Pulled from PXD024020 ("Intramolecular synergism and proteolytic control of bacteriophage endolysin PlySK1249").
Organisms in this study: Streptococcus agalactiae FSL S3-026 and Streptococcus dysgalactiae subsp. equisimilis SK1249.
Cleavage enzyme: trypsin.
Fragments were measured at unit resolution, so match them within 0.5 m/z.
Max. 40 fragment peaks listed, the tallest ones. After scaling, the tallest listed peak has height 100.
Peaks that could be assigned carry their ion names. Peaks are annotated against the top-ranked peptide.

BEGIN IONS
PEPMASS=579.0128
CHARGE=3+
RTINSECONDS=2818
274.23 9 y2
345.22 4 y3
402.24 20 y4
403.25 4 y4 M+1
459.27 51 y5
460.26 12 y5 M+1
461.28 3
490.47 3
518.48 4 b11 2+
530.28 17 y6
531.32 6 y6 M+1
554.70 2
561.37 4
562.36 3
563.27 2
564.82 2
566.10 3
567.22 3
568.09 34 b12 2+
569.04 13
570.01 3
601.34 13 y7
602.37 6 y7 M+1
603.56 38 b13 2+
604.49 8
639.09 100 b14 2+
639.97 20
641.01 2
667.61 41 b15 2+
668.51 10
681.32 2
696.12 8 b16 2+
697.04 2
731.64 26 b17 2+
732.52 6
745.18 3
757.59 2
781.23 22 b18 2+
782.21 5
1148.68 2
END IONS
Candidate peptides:
- VLLKPAVEGAGVAAGGAVR (high, 99%)
Molecular formula: C77H135N23O22
Theoretical neutral mass: 1734.0152 Da
Precursor error: +0.8 ppm
Intensity explained: 80%
Bonds covered: 8 of 18
From protein: Small ribosomal subunit protein uS5 (rpsE, Q8E7S4)
Position in protein: 93-111
Order not shown by the fragments: V1-G11